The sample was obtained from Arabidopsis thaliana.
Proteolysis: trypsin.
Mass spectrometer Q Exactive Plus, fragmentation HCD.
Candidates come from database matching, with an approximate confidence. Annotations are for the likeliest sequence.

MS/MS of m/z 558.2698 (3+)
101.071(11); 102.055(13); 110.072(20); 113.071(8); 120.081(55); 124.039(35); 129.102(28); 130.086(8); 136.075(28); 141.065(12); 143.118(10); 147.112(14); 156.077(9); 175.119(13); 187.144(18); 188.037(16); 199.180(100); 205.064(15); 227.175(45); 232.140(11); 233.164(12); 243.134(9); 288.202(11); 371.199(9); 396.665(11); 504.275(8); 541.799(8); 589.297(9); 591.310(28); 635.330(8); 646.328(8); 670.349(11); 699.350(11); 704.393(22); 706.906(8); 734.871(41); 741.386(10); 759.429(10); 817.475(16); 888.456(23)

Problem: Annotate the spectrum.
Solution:
175.119 → y1
288.202 → y2
504.275 → y4
591.310 → y5
704.393 → y6
817.475 → y7
541.799 → y9^2+
699.350 → y12^2+
734.871 → y13^2+
205.064 → b2
141.065 → b2-CH4SO
101.071 → imm Q
102.055 → imm E
110.072 → imm H

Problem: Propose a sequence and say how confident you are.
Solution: GM[Oxidation]AEADHQILSSEIR
Chance of being right: 0.99

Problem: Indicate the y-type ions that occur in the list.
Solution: y1, y2, y4, y5, y6, y7, y9, y12 and y13.

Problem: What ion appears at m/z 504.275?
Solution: m/z 504.275 is identified as y4, representing the last 4 residues (SEIR), charge 1+.

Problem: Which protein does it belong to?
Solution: Indole-3-acetaldehyde oxidase (AAO2, Q7G192), residues 713 to 727; the same sequence is also encoded elsewhere (other genes: 4).

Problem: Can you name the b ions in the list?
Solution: b2.